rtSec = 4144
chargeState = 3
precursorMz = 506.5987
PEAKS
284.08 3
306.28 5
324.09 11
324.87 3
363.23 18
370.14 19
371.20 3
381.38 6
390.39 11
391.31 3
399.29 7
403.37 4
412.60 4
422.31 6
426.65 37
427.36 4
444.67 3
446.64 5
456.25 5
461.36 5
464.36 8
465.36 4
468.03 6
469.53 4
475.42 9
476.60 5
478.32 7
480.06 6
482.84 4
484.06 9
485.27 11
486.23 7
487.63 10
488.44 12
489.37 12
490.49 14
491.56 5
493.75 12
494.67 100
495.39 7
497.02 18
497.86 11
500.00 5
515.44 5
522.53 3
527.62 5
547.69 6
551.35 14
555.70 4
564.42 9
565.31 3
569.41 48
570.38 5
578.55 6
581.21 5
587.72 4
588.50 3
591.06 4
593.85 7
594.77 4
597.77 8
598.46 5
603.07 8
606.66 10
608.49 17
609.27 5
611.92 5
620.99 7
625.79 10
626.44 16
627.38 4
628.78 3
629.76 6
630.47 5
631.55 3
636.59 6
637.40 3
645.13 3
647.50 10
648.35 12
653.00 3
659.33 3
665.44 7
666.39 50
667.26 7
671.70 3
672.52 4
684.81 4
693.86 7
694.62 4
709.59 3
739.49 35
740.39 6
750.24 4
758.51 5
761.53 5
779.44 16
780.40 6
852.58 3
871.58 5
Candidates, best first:
#1 MGAPVIGLIDSTGMR | secure
Chemical formula: C64H112N18O20S2
Theoretical neutral mass: 1516.7742 Da
Explained intensity: 35%
Bonds covered: 9 of 14
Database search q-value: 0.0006
Labelled peaks:
* 666.39 = y6
* 569.41 = b6
* 426.65 = b9^2
* 739.49 = b8
* 363.23 = y3
* 626.44 = b7
* 779.44 = y7
* 551.35 = y5
* 648.35 = y6-H2O
* 390.39 = y7^2
* 475.42 = y9^2 or b10-H2O^2
* 464.36 = y4
* 667.26 = y6 isotope
* 740.39 = b8 isotope
* 780.40 = y7 isotope
* 456.25 = b5
* 570.38 = b6 isotope
* 306.28 = y2
* 627.38 = b7 isotope
* 465.36 = y4 isotope
* 852.58 = b9

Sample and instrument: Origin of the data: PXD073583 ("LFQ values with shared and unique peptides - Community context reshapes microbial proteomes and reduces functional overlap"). The sample: medium: YCFA medium. Digestion: trypsin. Fragmented using CID. MS2 resolution: low (0.5 m/z tolerance).